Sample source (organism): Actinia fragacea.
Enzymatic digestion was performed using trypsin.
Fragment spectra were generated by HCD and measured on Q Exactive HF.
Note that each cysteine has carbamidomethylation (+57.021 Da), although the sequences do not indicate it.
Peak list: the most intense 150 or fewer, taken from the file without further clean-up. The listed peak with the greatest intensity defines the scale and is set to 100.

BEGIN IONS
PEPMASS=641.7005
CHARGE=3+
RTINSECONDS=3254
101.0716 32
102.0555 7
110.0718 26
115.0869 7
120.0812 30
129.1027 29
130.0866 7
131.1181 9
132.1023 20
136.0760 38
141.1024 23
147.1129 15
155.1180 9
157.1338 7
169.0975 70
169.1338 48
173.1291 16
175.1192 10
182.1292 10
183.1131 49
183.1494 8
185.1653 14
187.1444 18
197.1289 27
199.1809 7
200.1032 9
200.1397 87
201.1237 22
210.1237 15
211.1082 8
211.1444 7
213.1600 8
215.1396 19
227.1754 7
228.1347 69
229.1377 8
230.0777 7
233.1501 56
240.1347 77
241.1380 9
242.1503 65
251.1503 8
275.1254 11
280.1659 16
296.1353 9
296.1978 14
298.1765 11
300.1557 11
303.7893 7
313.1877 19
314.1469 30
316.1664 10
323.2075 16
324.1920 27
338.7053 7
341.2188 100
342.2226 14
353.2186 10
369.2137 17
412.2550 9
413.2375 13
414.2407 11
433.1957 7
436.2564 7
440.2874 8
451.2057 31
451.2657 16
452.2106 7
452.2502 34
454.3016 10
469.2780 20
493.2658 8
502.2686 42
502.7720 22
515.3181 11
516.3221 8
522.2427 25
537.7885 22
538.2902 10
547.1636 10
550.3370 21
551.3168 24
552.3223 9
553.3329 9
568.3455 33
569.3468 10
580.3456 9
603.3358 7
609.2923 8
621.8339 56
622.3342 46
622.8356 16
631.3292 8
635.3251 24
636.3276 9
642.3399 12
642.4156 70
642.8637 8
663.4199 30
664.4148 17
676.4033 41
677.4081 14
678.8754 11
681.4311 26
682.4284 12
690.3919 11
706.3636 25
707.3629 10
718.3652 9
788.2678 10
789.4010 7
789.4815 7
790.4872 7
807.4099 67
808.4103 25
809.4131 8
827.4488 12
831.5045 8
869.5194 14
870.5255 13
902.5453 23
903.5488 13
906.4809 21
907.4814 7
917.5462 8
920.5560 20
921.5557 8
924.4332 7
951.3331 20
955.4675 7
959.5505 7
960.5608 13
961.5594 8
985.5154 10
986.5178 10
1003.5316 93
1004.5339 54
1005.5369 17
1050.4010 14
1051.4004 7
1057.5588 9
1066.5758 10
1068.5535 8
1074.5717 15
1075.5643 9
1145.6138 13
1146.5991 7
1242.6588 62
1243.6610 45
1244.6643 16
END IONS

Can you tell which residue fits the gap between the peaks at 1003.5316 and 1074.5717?
The step is 71.0401; alanine (A) has residue mass 71.0371 and matches it.

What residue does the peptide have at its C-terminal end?
Alanine (A).

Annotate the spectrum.
314.1469 -> y3, 451.2057 -> y4, 522.2427 -> y5, 635.3251 -> y6, 706.3636 -> y7, 807.4099 -> y8, 906.4809 -> y9, 1003.5316 -> y10, 502.2686 -> y10++, 1074.5717 -> y11, 537.7885 -> y11++, 1145.6138 -> y12, 1242.6588 -> y13, 621.8339 -> y13++, 228.1347 -> b2, 341.2188 -> b3, 469.2780 -> b4, 568.3455 -> b5, 681.4311 -> b6, 920.5560 -> b9, 296.1353 -> y3-H2O, 433.1957 -> y4-H2O, 789.4010 -> y8-H2O, 985.5154 -> y10-H2O, 493.2658 -> y10-H2O++, 210.1237 -> b2-H2O, 211.1082 -> b2-NH3, 323.2075 -> b3-H2O, 324.1920 -> b3-NH3, 451.2657 -> b4-H2O, 452.2502 -> b4-NH3, 550.3370 -> b5-H2O, 551.3168 -> b5-NH3, 663.4199 -> b6-H2O, 831.5045 -> b8-H2O, 902.5453 -> b9-H2O, 101.0716 -> a1, 200.1397 -> a2, 141.1024 -> int PA-CO, 169.0975 -> int PA, 169.1338 -> int PV-CO, 173.1291 -> int VT-CO, 183.1131 -> int VT-H2O, 183.1494 -> int IP-CO, 185.1653 -> int VL-CO, 197.1289 -> int PV, 201.1237 -> int VT, 211.1444 -> int IP, 213.1600 -> int VL, 240.1347 -> int PAA, 242.1503 -> int LQ, 275.1254 -> int HH, 280.1659 -> int PVT-H2O, 298.1765 -> int PVT, 353.2186 -> int IPAA, 369.2137 -> int APVT, 436.2564 -> int PAAPV, 440.2874 -> int VLQV, 454.3016 -> int LQVI, 553.3329 -> int PVTALA, 110.0718 -> H immonium, 229.1377 -> b2 iso1, 241.1380 -> int PAA iso1, 342.2226 -> b3 iso1, 452.2106 -> y4 iso1, 502.7720 -> y10++ iso1, 538.2902 -> y11++ iso1, 552.3223 -> b5-NH3 iso1, 569.3468 -> b5 iso1, 622.3342 -> y13++ iso1, 622.8356 -> y13++ iso2, 636.3276 -> y6 iso1, 682.4284 -> b6 iso1, 707.3629 -> y7 iso1, 808.4103 -> y8 iso1, 809.4131 -> y8 iso2, 903.5488 -> b9-H2O iso1, 907.4814 -> y9 iso1, 921.5557 -> b9 iso1, 986.5178 -> y10-H2O iso1, 1004.5339 -> y10 iso1, 1005.5369 -> y10 iso2, 1243.6610 -> y13 iso1, 1244.6643 -> y13 iso2

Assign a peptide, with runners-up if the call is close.
QVLQVIPAAPVTALAHHSA
Assignment confidence: 0.99
Close rivals: none

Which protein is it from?
Lethal(2) giant larvae protein homolog 1-like isoform X1 (LOC116296285, A0A6P8I5D4, Actinia tenebrosa), residues 575 to 593.

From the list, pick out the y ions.
y3, y4, y5, y6, y7, y8, y9, y10, y11, y12 and y13.

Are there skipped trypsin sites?
No missed cleavages.

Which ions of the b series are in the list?
b2, b3, b4, b5, b6 and b9.